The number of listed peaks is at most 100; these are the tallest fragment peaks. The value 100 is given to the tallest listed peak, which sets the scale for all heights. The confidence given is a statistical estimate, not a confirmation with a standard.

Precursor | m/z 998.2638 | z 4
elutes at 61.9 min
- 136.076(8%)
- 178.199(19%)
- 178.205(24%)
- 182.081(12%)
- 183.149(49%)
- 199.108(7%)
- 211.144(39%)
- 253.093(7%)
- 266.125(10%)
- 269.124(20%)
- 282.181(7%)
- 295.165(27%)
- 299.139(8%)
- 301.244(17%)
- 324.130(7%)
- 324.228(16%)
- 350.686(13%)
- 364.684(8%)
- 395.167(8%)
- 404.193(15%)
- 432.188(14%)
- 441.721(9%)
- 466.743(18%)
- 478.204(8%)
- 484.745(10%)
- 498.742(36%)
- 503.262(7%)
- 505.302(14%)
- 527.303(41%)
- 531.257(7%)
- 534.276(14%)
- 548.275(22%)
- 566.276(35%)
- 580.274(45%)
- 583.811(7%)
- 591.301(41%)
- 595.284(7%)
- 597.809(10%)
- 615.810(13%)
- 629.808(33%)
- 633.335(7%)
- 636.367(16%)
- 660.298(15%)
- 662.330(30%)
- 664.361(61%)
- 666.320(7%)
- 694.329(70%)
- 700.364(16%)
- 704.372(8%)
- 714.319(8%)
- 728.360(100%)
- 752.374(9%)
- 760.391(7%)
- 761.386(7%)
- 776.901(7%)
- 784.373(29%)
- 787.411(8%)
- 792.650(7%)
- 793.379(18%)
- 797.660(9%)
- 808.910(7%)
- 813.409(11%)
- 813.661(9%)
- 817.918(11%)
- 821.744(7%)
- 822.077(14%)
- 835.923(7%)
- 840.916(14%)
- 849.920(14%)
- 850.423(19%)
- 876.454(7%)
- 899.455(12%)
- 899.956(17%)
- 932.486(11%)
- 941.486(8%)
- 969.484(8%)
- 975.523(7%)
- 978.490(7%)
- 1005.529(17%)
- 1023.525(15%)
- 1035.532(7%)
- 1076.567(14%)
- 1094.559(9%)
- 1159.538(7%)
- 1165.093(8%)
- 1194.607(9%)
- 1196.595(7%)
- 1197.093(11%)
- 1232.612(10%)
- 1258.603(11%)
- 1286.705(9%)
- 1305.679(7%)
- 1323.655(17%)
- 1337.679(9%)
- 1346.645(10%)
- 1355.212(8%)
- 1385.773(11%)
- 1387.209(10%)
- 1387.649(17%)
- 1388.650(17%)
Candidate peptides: {"[TMT6plex]-VM[Oxidation]DHPGNYVEPTIVTGLAHDAPIVHQETFAPILY": "90%"}
Mods: a TMT 6/10/11-plex tag on the N-terminus and oxidation on M2; Chemical formula: C180[13C]4H278N43[15N]O53S; Precursor error: +0.6 ppm; Bonds covered: 16 of 33; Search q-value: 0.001; Protein match: Alpha-aminoadipic semialdehyde dehydrogenase (Aldh7a1, Q9DBF1); Organism: Mus musculus; Measured neutral mass: 3989.026 Da; Termini: one end was not made by the enzyme
Peak annotations: 136.076 Y immonium; 182.081 y1; 269.124 internal PGN; 282.181 internal API; 295.165 y2; 301.244 a1; 324.130 internal AHD; 324.228 internal PIL; 364.684 b4++; 395.167 internal HQE; 432.188 internal PGNY; 441.721 b6++; 498.742 b7++; 505.302 y4; 527.303 b3-CH4SO; 531.257 internal PGNYV; 580.274 b8++; 591.301 b3; 629.808 b9++; 660.298 internal PGNYVE; 664.361 b4-CH4SO; 694.329 b10++; 700.364 a4; 704.372 internal PIVHQE; 728.360 b4; 784.373 b12-H2O++; 793.379 b12++; 821.744 b21+++; 822.077 b21+++ isotope; 840.916 b13-H2O++; 849.920 b13++; 850.423 b13++ isotope; 899.455 b14++; 899.956 b14++ isotope; 969.484 b16-H2O++; 978.490 b16++; 1159.538 b8; 1194.607 b9-CH4SO; 1196.595 b20++; 1197.093 b20++ isotope; 1258.603 b9; 1323.655 b10-CH4SO; 1387.649 b10; 1388.650 b10 isotope

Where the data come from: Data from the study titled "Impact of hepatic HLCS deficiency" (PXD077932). In terms of species, the sample is from Mus musculus. Experimental condition: run type: fraction series; material: liver; genotype: Hlcs floxed; time: 24 h fasted; tmt mix: eGFP-injected control and iCre-injected Hlcs liver knockout; fraction: 2. Proteolysis was carried out with trypsin. Which instrument and fragmentation? Orbitrap Fusion Lumos and HCD.